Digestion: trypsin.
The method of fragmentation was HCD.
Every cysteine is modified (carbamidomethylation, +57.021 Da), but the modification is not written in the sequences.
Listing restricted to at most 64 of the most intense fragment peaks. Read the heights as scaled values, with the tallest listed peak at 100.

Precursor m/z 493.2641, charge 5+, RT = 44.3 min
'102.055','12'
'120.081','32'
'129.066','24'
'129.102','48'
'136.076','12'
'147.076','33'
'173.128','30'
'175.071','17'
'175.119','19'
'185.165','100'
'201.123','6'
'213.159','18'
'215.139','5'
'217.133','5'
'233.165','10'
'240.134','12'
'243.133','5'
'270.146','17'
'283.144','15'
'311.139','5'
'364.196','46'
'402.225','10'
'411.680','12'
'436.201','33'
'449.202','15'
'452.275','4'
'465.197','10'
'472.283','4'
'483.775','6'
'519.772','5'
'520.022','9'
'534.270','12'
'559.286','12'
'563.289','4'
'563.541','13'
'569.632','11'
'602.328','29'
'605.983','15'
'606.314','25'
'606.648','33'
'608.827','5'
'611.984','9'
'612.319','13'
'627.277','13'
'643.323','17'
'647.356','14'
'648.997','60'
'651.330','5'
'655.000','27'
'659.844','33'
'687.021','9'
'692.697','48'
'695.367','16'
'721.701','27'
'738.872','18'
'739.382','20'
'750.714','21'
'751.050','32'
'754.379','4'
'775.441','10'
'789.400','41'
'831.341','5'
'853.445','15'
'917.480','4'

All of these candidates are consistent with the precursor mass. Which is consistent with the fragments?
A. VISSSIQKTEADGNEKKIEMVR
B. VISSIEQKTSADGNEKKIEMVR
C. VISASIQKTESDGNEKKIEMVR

B, i.e. VISSIEQKTSADGNEKKIEMVR. Looking at matched b and y ions, we get 14 for A, 20 for B and 12 for C.

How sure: confident
Peak assignments:
* 102.055 = immonium E
* 147.076 = internal SS-CO
* 173.128 = internal IS-CO
* 175.071 = internal SS
* 175.119 = y1
* 185.165 = a2
* 201.123 = internal IS
* 213.159 = b2
* 215.139 = internal IE-CO
* 243.133 = internal IE
* 452.275 = y7++
* 534.270 = y4
* 563.289 = b16+++
* 602.328 = y10++
* 605.983 = b17+++
* 606.314 = b17+++ isotope
* 606.648 = b17+++ 2nd isotope
* 611.984 = y16+++
* 612.319 = y16+++ isotope
* 647.356 = y5
* 651.330 = y11-NH3++
* 655.000 = y17+++
* 659.844 = y11++
* 692.697 = y18+++
* 695.367 = y12++
* 721.701 = y19+++
* 738.872 = y13++
* 750.714 = y20+++
* 751.050 = y20+++ isotope
* 775.441 = y6
* 789.400 = y14++
* 853.445 = y15++
* 917.480 = y16++